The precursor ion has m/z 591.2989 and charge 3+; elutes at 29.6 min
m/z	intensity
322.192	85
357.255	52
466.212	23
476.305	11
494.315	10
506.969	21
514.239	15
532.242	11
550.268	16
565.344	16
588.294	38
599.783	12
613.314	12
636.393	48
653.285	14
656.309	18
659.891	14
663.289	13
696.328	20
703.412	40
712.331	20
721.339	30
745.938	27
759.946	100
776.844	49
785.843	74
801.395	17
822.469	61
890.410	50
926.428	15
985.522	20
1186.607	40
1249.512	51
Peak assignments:
357.255 y3 +PLK
494.315 y4 +H
565.344 y5 +A
636.393 y6 +A
822.469 y7 +W
985.522 y8 +Y
1186.607 y10 +NS
801.395 y14^2+
476.305 y4-18
Putative peptide: VATGQENSYWAAHPLK (confidence 99%)
Formula: C80H118N22O24; Calculated mass: 1770.8689 Da; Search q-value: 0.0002; Precursor neutral mass: 1770.875 Da; Order not shown by the fragments: V1-A2, T3-E6, N7-S8, P14-K16

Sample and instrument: Taxon: Arabidopsis thaliana. Sample details: strain: Col-0; time: 2.5 weeks growth; medium: soil, 16 hour photoperiod. The protein sample was treated with trypsin for digestion. Instrument: Q Exactive.